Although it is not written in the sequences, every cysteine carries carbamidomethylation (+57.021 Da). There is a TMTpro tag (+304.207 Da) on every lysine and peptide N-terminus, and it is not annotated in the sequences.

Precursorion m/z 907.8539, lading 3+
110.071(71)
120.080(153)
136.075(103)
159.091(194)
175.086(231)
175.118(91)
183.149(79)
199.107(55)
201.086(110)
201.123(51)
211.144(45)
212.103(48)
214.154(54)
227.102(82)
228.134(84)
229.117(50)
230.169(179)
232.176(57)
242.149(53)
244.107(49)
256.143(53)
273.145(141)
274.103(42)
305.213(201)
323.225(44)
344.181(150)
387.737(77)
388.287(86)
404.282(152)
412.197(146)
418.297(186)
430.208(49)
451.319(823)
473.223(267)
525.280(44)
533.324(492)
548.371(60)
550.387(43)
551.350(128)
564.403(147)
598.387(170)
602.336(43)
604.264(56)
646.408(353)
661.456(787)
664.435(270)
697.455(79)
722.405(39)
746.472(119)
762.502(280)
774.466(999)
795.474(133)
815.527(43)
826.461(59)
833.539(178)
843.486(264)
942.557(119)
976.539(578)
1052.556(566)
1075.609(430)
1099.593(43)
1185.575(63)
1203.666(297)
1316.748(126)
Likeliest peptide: LDLQW[+15.9949]VQILSEGWATPLK [90%]
Modifications: oxidation on W5; Precursor mass error: +0.0 ppm; Backbone bonds with an ion: 13 of 17; Measured neutral mass: 2720.540 Da; Residues whose order the peaks leave open: L9-W13
Annotation:
Imm-W	159.091
PL-CO internal	183.149
TP internal	199.107
LS internal	201.123
PL internal	211.144
LQ-CO internal	214.154
VQ internal	228.134
DL internal	229.117
LQ internal	242.149
GW internal	244.107
SEG internal	274.103
intact tag	305.213
b1	418.297
QW[+15.9949]V internal	430.208
y1	451.319
b2	533.324
y2	564.403
b3	646.408
y3	661.456
a4	746.472
y4	762.502
b4	774.466
y5-H2O	815.527
y5	833.539
b5	976.539
b6	1075.609
b7	1203.666
b8	1316.748

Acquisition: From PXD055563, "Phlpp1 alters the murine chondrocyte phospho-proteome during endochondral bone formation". The biological source of the sample is Mus musculus. Experimental condition: material: chondrocytes; extract: total protein (unenriched); fraction: 09. The protein sample was treated with trypsin for digestion. What were the spectra measured on? Orbitrap Fusion Lumos.